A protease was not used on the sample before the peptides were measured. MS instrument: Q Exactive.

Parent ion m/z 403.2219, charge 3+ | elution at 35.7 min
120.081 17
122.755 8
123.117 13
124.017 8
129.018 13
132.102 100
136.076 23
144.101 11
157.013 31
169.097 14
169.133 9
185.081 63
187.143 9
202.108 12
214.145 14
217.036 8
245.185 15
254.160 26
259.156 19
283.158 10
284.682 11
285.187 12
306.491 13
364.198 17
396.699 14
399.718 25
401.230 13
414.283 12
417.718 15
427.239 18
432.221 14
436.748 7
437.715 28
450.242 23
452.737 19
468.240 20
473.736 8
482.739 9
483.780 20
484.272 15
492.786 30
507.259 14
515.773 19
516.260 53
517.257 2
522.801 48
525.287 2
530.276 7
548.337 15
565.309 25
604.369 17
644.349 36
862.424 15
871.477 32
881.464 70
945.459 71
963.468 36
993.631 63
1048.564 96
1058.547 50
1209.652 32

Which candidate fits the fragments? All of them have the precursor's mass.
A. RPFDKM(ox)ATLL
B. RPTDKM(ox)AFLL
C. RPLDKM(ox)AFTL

The answer is A, RPFDKM(ox)ATLL.

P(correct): 0.99
Peak assignments: 120.081 is immonium F | 132.102 is y1 | 245.185 is y2 | 254.160 is b2 | 401.230 is b3 | 516.260 is b4 | 530.276 is b9-NH3²⁺ | 644.349 is b5 | 862.424 is b7 | 945.459 is b8-H2O | 963.468 is b8 | 1058.547 is b9-H2O